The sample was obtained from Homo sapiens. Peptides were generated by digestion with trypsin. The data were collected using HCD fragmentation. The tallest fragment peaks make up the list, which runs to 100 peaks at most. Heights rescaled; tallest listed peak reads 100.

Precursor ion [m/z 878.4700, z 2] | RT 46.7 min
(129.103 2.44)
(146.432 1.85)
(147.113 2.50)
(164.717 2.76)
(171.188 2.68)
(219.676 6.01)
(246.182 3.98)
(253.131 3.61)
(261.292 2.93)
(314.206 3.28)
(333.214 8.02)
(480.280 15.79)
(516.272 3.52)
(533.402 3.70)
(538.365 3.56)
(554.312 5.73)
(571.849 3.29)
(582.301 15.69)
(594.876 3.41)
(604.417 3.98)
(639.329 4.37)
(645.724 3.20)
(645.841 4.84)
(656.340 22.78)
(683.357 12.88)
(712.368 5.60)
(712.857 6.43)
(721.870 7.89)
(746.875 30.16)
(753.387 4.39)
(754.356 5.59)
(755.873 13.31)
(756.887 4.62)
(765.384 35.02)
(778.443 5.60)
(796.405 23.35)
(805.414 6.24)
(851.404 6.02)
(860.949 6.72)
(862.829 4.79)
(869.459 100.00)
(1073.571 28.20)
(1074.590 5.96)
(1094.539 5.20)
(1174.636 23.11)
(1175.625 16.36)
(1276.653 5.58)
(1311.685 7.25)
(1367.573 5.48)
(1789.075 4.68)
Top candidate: LLSMHTGHTANIFSVK (prob. 90%)
Elemental formula: C78H126N22O22S
Calculated mass: 1754.9138 Da
Share of listed intensity explained: 76%
Bond coverage: 10 of 15
From protein: WD and tetratricopeptide repeats protein 1 (WDTC1, Q8N5D0)
Location: 82-97
Taxon: Homo sapiens
Interpreted peaks:
* 869.459 = precursor-H2O^2
* 765.384 = y14^2
* 746.875 = b14-H2O^2
* 1073.571 = y10
* 796.405 = b15-H2O^2
* 1174.636 = y11
* 656.340 = y12^2
* 480.280 = y4
* 582.301 = b5
* 755.873 = b14^2
* 683.357 = b6
* 333.214 = y3
* 721.870 = y13^2
* 1311.685 = y12
* 712.857 = y13-H2O^2
* 805.414 = b15^2
* 554.312 = a5
* 778.443 = y7
* 712.368 = b13^2
* 1276.653 = b12
* 246.182 = y2
* 314.206 = b3
* 147.113 = y1
* 129.103 = y1-H2O